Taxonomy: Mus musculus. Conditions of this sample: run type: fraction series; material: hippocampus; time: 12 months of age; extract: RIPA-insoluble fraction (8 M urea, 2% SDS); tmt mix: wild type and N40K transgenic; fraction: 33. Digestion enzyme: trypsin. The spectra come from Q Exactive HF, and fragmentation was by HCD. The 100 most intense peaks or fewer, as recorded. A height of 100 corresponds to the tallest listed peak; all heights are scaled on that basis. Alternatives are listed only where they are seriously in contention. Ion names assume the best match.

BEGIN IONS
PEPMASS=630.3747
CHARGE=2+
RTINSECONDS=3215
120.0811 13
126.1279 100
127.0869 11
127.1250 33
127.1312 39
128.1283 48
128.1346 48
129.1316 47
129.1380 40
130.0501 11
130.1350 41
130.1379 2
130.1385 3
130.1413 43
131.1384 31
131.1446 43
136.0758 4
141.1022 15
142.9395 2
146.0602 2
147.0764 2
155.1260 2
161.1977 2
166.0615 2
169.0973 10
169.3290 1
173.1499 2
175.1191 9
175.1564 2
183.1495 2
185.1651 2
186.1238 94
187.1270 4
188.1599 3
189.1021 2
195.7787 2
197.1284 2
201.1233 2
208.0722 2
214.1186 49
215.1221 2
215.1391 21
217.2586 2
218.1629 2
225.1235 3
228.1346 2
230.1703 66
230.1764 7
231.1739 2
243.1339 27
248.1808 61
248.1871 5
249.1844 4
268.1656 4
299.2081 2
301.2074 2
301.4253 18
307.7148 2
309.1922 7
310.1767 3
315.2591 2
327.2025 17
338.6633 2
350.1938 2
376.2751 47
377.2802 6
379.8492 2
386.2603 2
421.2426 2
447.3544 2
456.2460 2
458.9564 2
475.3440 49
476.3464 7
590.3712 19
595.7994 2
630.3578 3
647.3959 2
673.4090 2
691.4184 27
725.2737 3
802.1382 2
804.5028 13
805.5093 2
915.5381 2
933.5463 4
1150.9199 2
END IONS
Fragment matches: 126.1279 (reporter), 186.1238 (a2), 230.1703 (whole tag), 214.1186 (b2), 475.3440 (y2), 128.1283 (reporter), 128.1346 (reporter), 376.2751 (y1), 129.1316 (reporter), 131.1446 (reporter), 130.1413 (reporter), 130.1350 (reporter), 129.1380 (reporter), 127.1312 (reporter), 127.1250 (reporter), 131.1384 (reporter), 691.4184 (y4), 243.1339 (internal LE), 215.1391 (internal LT), 590.3712 (y3), 327.2025 (b3), 804.5028 (y5), 476.3464 (y2 iso1), 309.1922 (b3-H2O), 377.2802 (y1 iso1), 933.5463 (y6), 187.1270 (a2 iso1), 310.1767 (b3-NH3), 225.1235 (internal LE-H2O), 130.1385 (reporter), 231.1739 (whole tag iso1), 915.5381 (y6-H2O), 805.5093 (y5 iso1), 456.2460 (b4), 673.4090 (y4-H2O), 197.1284 (internal LT-H2O), 299.2081 (a3), 130.1379 (reporter), 215.1221 (b2 iso1)
Best hit: NVLELTDVK[TMT6plex]
Confidence: near certain
Calculated mass: 1258.7336 Da; Precursor error: +1.0 ppm; Backbone bonds with an ion: 7 of 8; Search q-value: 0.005; Source protein: Receptor-type tyrosine-protein phosphatase S (Ptprs, B0V2N1); Taxon: Mus musculus; Residues the ladder does not order: N1-V2